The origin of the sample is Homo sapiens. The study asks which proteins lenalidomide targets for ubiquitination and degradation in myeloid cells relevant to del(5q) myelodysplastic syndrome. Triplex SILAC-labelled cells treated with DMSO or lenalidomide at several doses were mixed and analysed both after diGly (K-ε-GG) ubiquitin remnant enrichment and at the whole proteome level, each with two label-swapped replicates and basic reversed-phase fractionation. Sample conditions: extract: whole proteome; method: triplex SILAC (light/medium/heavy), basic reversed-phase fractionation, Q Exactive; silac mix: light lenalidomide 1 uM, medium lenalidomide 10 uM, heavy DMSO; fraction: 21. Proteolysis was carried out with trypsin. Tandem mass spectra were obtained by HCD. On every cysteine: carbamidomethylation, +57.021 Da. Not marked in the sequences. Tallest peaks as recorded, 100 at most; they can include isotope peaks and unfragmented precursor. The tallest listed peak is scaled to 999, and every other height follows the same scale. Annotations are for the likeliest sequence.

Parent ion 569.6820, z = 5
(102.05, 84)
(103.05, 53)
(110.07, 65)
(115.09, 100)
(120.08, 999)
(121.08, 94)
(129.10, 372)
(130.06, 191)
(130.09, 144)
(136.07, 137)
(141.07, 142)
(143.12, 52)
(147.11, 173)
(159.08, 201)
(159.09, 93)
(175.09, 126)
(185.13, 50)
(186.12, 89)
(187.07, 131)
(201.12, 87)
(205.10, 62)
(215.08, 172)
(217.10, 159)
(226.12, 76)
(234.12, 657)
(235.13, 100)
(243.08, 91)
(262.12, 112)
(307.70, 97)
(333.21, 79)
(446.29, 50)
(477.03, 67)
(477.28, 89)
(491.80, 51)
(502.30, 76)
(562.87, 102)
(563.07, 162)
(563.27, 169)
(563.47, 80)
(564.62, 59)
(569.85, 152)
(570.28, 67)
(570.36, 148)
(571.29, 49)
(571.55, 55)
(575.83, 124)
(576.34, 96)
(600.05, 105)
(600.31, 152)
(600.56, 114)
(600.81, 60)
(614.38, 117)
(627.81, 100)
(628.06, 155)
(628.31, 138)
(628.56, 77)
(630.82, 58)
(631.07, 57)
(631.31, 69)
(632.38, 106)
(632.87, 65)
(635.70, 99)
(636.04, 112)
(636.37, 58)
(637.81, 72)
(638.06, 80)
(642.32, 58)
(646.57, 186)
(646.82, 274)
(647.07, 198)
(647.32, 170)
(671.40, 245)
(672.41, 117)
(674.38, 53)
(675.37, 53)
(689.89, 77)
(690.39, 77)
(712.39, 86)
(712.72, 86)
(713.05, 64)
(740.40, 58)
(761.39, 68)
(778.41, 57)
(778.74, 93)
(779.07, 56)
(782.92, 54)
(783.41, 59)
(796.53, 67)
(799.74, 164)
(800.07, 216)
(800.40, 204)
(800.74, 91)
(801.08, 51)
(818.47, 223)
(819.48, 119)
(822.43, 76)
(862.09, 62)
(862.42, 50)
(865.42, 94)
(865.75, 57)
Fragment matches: 147.11 y1+ +K | 333.21 y3+ +SV | 446.29 y4+ +L | 614.38 y6+ +PA | 307.70 y6++ | 671.40 y7+ +G | 818.47 y8+ +F | 502.30 y10++ +GK | 575.83 y11++ +F | 689.89 y13++ +DL | 635.70 y17+++ | 712.39 y19+++ +DD | 761.39 y20+++ +M[+15.9949] | 799.74 y21+++ +D | 262.12 b2+ +NF | 129.10 y1-H2O+ | 130.09 y1-NH3+ | 234.12 a2+ | 226.12 internal GPA | 102.05 E immonium | 120.08 F immonium | 121.08 F immonium M+1 | 235.13 a2+ M+1 | 576.34 y11++ M+1 | 636.04 y17+++ M+1 | 636.37 y17+++ M+2 | 672.41 y7+ M+1 | 690.39 y13++ M+1 | 712.72 y19+++ M+1 | 713.05 y19+++ M+2 | 800.07 y21+++ M+1 | 800.40 y21+++ M+2 | 800.74 y21+++ M+3 | 819.48 y8+ M+1
Plausible peptides:
- NFGEDM[+15.9949]DDERLKDLFGKFGPALSVK	confident
Modified residues: oxidation on M6
Theoretical neutral mass: 2843.3800 Da
Error: -2.2 ppm
Explained intensity: 46%
Stretches of unproven order: N1-F2, G3-E4, E9-K12, D13-L14, G16-K17, P20-A21, S23-V24